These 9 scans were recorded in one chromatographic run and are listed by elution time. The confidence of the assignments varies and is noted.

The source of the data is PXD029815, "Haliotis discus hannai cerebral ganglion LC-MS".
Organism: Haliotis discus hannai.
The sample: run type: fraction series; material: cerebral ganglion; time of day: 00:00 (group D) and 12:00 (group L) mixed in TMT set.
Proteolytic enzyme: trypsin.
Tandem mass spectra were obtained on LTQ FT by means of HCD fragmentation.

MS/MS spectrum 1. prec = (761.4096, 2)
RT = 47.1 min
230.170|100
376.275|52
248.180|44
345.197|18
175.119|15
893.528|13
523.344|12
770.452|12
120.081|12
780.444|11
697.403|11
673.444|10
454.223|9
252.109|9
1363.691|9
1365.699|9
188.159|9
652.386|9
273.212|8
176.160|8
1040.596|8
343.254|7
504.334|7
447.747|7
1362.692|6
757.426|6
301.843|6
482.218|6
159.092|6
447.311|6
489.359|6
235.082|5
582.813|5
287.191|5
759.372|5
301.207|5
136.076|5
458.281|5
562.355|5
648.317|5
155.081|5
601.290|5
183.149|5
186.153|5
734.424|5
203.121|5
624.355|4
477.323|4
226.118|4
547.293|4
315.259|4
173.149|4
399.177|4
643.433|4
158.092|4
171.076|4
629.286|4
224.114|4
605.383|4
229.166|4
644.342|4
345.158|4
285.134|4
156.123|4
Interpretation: MVNHFIQEFK[TMT6plex] (99%)
Peak assignments: 230.170 -> cleaved tag, 376.275 -> y1, 893.528 -> y5, 523.344 -> y2, 120.081 -> imm F, 780.444 -> y4, 454.223 -> a4, 652.386 -> y3, 1040.596 -> y6, 482.218 -> b4, 601.290 -> a5, 203.121 -> a2, 399.177 -> NHF internal, 629.286 -> b5, 345.158 -> b3

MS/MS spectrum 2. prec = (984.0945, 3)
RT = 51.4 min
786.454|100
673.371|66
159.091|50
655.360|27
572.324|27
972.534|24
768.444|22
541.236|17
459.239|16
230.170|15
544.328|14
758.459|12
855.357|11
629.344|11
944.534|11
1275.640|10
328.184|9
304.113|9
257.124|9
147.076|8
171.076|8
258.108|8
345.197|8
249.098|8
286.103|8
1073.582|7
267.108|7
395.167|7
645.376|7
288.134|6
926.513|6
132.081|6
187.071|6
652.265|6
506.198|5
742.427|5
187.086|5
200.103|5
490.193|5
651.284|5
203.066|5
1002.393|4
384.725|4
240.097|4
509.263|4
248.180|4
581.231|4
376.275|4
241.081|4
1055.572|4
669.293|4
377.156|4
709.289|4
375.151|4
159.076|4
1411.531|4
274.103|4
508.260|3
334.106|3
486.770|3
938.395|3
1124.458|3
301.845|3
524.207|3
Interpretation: [TMT6plex]-DNLTLWTSDAQGDDGEM[Oxidation]GEQHEQQ selected as M+1 (99%)
Peak assignments: 786.454 -> b5, 673.371 -> b4, 159.091 -> imm W, 655.360 -> b4-H2O, 572.324 -> b3, 972.534 -> b6, 768.444 -> b5-H2O, 541.236 -> y4, 459.239 -> b2, 230.170 -> cleaved tag, 544.328 -> a3, 758.459 -> a5, 855.357 -> y7, 944.534 -> a6, 1275.640 -> b9, 304.113 -> TSD internal, 257.124 -> y2-H2O, 147.076 -> y1, 258.108 -> y2-NH3, 345.197 -> b1, 249.098 -> HE-H2O internal, 286.103 -> TSD-H2O internal, 1073.582 -> b7, 267.108 -> HE internal, 395.167 -> EQH internal, 645.376 -> a4, 288.134 -> WT internal, 187.071 -> DA internal, 652.265 -> y5-NH3, 200.103 -> AQ internal, 490.193 -> WTSD internal, 651.284 -> y5-H2O, 203.066 -> SD internal, 1002.393 -> y8, 1055.572 -> b7-H2O, 669.293 -> y5, 377.156 -> EQH-H2O internal, 375.151 -> TSDA internal, 159.076 -> DA-CO internal, 1411.531 -> y13-CH4SO, 274.103 -> SDA internal, 334.106 -> GEM[Oxidation] internal, 938.395 -> y8-CH4SO, 1124.458 -> y10-CH4SO, 524.207 -> y4-NH3

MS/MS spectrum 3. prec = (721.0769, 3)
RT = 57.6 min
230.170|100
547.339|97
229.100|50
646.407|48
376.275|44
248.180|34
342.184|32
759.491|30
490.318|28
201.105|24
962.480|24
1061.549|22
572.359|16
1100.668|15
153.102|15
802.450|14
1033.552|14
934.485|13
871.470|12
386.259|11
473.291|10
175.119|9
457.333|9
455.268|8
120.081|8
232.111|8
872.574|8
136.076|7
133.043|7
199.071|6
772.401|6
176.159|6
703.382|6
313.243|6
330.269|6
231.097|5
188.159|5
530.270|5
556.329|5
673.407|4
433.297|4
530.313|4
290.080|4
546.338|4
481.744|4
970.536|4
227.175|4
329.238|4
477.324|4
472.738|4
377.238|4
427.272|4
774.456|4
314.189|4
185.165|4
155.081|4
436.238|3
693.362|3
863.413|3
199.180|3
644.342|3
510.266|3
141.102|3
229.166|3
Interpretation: VK[TMT6plex]DTEC[Carbamidomethyl]VPMILVGNK[TMT6plex] (99%)
Peak assignments: 230.170 -> cleaved tag, 547.339 -> y3, 229.100 -> PM internal, 646.407 -> y4, 376.275 -> y1, 342.184 -> PMI internal, 759.491 -> y5, 490.318 -> y2, 201.105 -> PM-CO internal, 962.480 -> b6, 1061.549 -> b7, 572.359 -> b3, 1100.668 -> y8, 802.450 -> b5, 1033.552 -> a7, 934.485 -> a6, 473.291 -> y2-NH3, 457.333 -> b2, 455.268 -> PMIL internal, 872.574 -> y6, 133.043 -> imm C(cam), 703.382 -> K[TMT6plex]DTE internal, 231.097 -> TE internal, 673.407 -> b4, 530.313 -> y3-NH3, 290.080 -> EC[Carbamidomethyl] internal, 481.744 -> b6++, 227.175 -> IL internal, 472.738 -> b6-H2O++, 774.456 -> a5, 199.180 -> IL-CO internal

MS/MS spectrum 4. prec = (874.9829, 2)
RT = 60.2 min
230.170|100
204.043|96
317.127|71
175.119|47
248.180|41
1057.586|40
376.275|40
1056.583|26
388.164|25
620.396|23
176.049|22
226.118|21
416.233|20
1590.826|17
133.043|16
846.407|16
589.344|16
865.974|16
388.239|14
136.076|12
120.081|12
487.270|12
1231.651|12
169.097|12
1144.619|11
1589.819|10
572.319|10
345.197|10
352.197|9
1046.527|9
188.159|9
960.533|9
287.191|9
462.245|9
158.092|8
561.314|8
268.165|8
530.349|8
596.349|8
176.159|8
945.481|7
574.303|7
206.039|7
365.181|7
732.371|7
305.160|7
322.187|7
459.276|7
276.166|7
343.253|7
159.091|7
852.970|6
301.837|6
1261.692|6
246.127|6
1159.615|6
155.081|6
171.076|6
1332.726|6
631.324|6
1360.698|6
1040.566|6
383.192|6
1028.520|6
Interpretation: [TMT6plex]-GEASGTNVTLPAVFR selected as M+1 (99%)
Peak assignments: 230.170 -> cleaved tag, 175.119 -> y1, 416.233 -> b2, 846.407 -> b7, 589.344 -> y5, 388.239 -> a2, 120.081 -> imm F, 487.270 -> b3, 572.319 -> y5-NH3, 1046.527 -> b9, 287.191 -> b1, 158.092 -> y1-NH3, 268.165 -> PAV internal, 945.481 -> b8, 574.303 -> b4, 732.371 -> b6, 305.160 -> y2-NH3, 322.187 -> y2, 459.276 -> a3, 1261.692 -> y12, 1159.615 -> b10, 1332.726 -> y13, 631.324 -> b5, 1028.520 -> b9-H2O

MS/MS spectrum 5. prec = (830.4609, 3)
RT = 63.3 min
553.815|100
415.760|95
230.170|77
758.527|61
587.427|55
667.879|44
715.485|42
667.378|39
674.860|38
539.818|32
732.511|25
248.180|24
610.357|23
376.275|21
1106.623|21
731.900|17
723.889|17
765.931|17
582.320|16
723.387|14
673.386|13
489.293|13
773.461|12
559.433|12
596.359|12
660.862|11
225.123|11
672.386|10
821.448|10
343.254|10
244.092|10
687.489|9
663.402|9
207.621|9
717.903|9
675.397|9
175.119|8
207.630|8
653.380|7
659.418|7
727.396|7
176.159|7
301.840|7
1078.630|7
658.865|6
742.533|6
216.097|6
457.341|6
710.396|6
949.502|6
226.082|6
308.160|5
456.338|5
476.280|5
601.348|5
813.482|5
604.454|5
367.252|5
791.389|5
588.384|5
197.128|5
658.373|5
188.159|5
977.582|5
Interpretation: [TMT6plex]-NPGSVGPIGPPGPPGFPGSSGAK[TMT6plex] (60%); alternatively [TMT6plex]-PDHLFTGLIGGTNNRAPGVPAR (15%)
The fragments do not clearly separate these candidates.
Peak assignments for the leading candidate: 230.170 -> cleaved tag, 376.275 -> y1, 723.387 -> b6-H2O, 821.448 -> b7-NH3

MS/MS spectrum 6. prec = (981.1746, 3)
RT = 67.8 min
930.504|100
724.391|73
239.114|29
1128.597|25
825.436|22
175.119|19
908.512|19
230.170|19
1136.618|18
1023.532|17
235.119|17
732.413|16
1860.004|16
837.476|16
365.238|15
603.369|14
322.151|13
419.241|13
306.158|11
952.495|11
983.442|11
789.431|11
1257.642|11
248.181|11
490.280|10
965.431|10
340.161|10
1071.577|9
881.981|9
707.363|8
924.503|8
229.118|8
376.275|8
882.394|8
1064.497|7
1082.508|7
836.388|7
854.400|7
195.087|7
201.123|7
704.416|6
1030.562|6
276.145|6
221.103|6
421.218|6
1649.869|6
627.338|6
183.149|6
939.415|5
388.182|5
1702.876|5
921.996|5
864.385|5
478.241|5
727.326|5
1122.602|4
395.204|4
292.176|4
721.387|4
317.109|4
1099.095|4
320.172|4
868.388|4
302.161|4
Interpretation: [TMT6plex]-LDSGDGVTHTVPIYEGYALPHAIMR (90%)
Peak assignments: 724.391 -> y6, 1128.597 -> y10, 175.119 -> y1, 908.512 -> y8, 230.170 -> cleaved tag, 837.476 -> y7, 322.151 -> THT-H2O internal, 419.241 -> y3, 306.158 -> y2, 1257.642 -> y11, 490.280 -> y4, 340.161 -> THT internal, 1071.577 -> y9, 707.363 -> y6-NH3, 627.338 -> y5, 395.204 -> GVTH internal, 317.109 -> SGDG internal

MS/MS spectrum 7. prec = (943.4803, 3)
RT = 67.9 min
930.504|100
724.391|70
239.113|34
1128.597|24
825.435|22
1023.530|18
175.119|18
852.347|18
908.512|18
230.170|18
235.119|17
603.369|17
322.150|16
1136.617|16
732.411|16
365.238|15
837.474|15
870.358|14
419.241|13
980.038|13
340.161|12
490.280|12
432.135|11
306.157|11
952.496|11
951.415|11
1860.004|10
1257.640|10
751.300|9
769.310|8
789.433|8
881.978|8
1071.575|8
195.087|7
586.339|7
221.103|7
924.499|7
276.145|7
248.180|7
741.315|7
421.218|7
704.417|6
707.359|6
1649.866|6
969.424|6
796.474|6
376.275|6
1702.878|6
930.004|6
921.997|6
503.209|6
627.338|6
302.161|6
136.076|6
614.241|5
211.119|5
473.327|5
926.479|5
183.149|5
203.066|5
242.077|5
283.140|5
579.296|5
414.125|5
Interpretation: [TMT6plex]-DSGDGVTHTVPIYEGYALPHAIMR (90%)
Peak assignments: 724.391 -> y6, 1128.597 -> y10, 175.119 -> y1, 908.512 -> y8, 230.170 -> cleaved tag, 322.150 -> THT-H2O internal, 837.474 -> y7, 419.241 -> y3, 340.161 -> THT internal, 490.280 -> y4, 306.157 -> y2, 1257.640 -> y11, 1071.575 -> y9, 707.359 -> y6-NH3, 627.338 -> y5, 136.076 -> imm Y

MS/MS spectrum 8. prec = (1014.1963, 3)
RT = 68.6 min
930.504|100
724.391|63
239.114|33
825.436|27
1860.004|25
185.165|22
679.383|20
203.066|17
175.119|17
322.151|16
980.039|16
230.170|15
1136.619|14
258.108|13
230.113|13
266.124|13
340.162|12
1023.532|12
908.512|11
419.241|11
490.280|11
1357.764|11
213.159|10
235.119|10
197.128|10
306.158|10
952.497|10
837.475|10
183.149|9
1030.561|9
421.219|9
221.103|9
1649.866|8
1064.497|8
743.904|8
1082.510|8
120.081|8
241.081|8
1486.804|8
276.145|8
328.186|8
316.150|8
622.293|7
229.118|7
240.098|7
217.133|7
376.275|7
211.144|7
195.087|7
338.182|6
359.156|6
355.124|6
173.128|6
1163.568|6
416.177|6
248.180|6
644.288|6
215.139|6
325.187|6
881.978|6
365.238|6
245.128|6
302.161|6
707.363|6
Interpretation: [TMT6plex]-VLDSGDGVTHTVPIYEGYALPHAIMR (90%)
Peak assignments: 724.391 -> y6, 175.119 -> y1, 230.170 -> cleaved tag, 908.512 -> y8, 419.241 -> y3, 490.280 -> y4, 306.158 -> y2, 837.475 -> y7, 707.363 -> y6-NH3

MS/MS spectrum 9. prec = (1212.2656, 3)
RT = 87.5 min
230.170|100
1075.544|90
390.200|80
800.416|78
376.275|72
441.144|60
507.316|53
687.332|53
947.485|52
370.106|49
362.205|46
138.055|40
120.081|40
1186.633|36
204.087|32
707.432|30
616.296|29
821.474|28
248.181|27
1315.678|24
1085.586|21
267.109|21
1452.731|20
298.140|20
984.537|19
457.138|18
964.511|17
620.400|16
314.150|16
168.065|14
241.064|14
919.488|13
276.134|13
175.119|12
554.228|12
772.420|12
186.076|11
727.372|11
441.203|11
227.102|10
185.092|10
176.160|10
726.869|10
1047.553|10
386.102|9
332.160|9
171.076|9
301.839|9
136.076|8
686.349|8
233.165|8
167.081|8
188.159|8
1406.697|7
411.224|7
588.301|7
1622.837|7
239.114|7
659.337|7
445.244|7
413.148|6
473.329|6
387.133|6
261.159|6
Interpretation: [TMT6plex]-C[Carbamidomethyl]PEALFQPSFLGM[Oxidation]ESAGIHETTYNSIMK[TMT6plex] selected as M+2 (95%)
Peak assignments: 230.170 -> cleaved tag, 1075.544 -> b7, 390.200 -> b1, 800.416 -> b5, 376.275 -> y1, 507.316 -> y2, 687.332 -> b4, 947.485 -> b6, 362.205 -> a1, 120.081 -> imm F, 1186.633 -> y8, 707.432 -> y4, 616.296 -> b3, 821.474 -> y5, 1315.678 -> y9, 1085.586 -> y7, 267.109 -> HE internal, 1452.731 -> y10, 298.140 -> PEA internal, 984.537 -> y6, 620.400 -> y3, 314.150 -> PSF-H2O internal, 919.488 -> a6, 276.134 -> FQ internal, 772.420 -> a5, 727.372 -> y10++ iso1, 227.102 -> PE internal, 185.092 -> PS internal, 726.869 -> y10++, 1047.553 -> a7, 332.160 -> PSF internal, 136.076 -> imm Y, 686.349 -> PEALFQ internal, 233.165 -> LF-CO internal, 167.081 -> PS-H2O internal, 1406.697 -> b10, 411.224 -> PEAL internal, 588.301 -> a3, 1622.837 -> y12, 239.114 -> HE-CO internal, 659.337 -> a4, 445.244 -> PSFL internal, 261.159 -> LF internal